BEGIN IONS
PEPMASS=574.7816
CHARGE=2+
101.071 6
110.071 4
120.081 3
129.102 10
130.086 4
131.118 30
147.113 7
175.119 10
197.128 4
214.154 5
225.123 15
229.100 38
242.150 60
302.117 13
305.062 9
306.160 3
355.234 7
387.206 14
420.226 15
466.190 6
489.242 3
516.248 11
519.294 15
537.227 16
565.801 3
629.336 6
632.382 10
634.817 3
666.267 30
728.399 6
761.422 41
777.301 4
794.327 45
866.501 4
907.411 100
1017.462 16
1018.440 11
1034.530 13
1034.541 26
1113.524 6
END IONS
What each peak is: 907.411 y7, 242.150 b2, 794.327 y6, 666.267 y5, 1017.462 y8-H2O, 537.227 y4, 225.123 b2-NH3, 1018.440 y8-NH3, 175.119 y1, 355.234 b3, 101.071 imm. Q, 466.190 y3, 214.154 a2, 777.301 y6-NH3, 306.160 y2
Match: LQLQEAC[Carbamidomethyl]MR
Est. probability: 0.99
Modified residues: carbamidomethylation on C7 | Chemical formula: C46H81N15O15S2 | Share of listed intensity explained: 53% | Bond coverage: 7 of 8 | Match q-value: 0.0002 | Protein match: Tripartite motif-containing protein 72 (TRIM72, Q6ZMU5) | Protein's organism: Homo sapiens

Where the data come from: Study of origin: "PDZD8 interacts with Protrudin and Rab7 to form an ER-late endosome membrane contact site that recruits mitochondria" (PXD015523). Organism of origin: Homo sapiens. Conditions of this sample: strain: HCT116; material: cells; treatment: DSP crosslinking; extract: immunoprecipitation, on-bead tryptic digest. Enzyme: trypsin. The instrument used was Q Exactive Plus. Charge deconvolution was applied to those fragments whose charge was readable.